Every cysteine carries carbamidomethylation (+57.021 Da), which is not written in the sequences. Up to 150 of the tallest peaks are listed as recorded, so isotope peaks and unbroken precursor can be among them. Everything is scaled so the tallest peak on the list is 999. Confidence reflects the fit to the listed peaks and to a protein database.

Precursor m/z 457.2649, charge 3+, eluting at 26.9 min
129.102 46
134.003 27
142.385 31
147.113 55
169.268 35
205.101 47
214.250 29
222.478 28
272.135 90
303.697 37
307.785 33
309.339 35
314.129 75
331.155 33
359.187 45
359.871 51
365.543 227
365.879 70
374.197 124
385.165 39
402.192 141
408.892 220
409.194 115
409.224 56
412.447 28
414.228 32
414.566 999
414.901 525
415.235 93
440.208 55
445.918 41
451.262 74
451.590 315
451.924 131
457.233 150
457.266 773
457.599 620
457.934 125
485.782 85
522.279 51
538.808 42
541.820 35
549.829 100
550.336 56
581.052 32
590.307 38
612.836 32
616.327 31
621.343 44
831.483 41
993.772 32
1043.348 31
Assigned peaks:
457.266  parent+++
457.599  parent+++ iso1
451.590  parent-NH3+++
451.924  parent-NH3+++ iso1
457.934  parent+++ iso2
374.197  b6-NH3++
409.194  b3+
549.829  y8++
272.135  b2+
451.262  parent-H2O+++
550.336  y8++ iso1
147.113  y1+
522.279  b4+
205.101  b3++
129.102  y1-H2O+
538.808  b8++
831.483  y6-NH3+
303.697  y4++
Plausible peptides:
1. RDHLLERRFK, probability 0.99
Calculated monoisotopic mass: 1368.7739 Da; Share of listed intensity explained: 45%; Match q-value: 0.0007; Source protein: Zinc finger protein 354A-like isoform X5 (LOC113505463, A0A7E5WT49); Location: 448-457; Measured neutral mass: 1368.773 Da; Order not shown by the fragments: R1-D2, L5-E6

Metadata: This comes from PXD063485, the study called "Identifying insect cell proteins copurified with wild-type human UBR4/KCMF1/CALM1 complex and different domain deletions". The sample under study is from Trichoplusia ni. Recorded for this sample: strain: High Five cells; material: purified recombinant human UBR4/KCMF1/CALM1 complex with copurified insect proteins; extract: HisTrap affinity and size-exclusion purification. The proteins had been digested by trypsin. Fragmentation was carried out by HCD, with Orbitrap Exploris 480 as the instrument.